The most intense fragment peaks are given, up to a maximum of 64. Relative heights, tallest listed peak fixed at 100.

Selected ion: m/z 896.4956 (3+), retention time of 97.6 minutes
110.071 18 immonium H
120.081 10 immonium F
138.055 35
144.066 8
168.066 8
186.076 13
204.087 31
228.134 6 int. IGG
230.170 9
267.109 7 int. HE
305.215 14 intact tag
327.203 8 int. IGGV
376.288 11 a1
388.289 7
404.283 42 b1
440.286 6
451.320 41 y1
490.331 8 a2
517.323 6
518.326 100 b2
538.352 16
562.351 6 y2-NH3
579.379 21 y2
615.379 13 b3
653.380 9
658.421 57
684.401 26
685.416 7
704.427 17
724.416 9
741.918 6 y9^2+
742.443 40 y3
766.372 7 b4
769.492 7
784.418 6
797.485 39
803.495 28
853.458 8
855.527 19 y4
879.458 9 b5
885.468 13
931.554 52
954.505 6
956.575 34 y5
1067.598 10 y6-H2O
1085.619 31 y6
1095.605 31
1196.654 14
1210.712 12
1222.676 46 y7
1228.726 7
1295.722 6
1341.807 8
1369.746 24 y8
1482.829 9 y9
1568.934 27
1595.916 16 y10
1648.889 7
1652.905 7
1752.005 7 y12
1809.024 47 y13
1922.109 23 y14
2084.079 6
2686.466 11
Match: (tmtpro)-VNPC(triox)IGGVILFHETLYQK(tmtpro) (0.90)
Mods: a TMTpro tag on the N-terminus, trioxidation on C4 and a TMTpro tag on K18 | Monoisotopic mass: 2686.4650 Da | Backbone bonds with an ion: 16 of 17 | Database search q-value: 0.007 | Neutral mass: 2686.465 Da | Order not shown by the fragments: G7-V8

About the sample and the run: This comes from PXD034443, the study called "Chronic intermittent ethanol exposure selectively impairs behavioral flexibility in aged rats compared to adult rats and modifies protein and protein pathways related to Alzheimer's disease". organism=Rattus norvegicus. Sample details: material: hippocampus; time: young adult (8 weeks old at start); tmt mix: ethanol gavage and water gavage rats; fraction: 12. The peptides result from digestion with trypsin. The measurements were made on Q Exactive HF.